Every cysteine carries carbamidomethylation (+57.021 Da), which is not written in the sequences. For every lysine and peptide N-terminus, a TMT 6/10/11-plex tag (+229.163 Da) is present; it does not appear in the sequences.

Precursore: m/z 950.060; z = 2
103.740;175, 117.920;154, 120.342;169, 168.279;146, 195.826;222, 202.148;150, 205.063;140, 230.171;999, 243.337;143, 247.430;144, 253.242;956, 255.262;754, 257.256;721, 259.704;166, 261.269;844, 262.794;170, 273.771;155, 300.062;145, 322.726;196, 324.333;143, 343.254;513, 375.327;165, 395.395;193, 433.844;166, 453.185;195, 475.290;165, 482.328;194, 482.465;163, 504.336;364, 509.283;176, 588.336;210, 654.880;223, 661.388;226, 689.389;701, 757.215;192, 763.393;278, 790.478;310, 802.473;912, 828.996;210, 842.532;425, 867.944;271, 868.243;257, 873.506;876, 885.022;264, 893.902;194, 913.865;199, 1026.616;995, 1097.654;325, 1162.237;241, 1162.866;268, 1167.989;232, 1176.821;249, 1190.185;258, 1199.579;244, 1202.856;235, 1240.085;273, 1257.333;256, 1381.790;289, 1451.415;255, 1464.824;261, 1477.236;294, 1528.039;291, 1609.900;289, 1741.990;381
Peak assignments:
- 504.336: y(2) +QK
- 842.532: y(5) +PQL
- 1026.616: y(7) +PS
- 1097.654: y(8) +A
- 343.254: b(1) +L
- 588.336: b(3) +MN
- 689.389: b(4) +T
- 802.473: b(5) +L
- 873.506: b(6) +A
- 661.388: a(4)
- 230.171: whole tag
ID: LMNTLAPSPQLQK
Assignment confidence: 0.99
Modified residues: only the fixed ones | Share of listed intensity explained: 32% | Backbone bonds with an ion: 7 of 12 | Protein's organism: Mytilus galloprovincialis | Measured neutral mass: 1898.105 Da

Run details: Sample species: Mytilus galloprovincialis. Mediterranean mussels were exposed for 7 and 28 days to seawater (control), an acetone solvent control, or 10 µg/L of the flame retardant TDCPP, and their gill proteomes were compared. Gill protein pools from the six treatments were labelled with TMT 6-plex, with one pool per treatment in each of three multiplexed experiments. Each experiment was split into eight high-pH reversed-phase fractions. Recorded for this sample: run type: fraction series; material: gills; mixed conditions: control, solvent control (acetone) and TDCPP 10 µg/L at 7 and 28 days; extract: high pH reversed-phase peptide fraction; fraction: fraction 8. Digest: trypsin. The instrument used was LTQ Orbitrap Elite.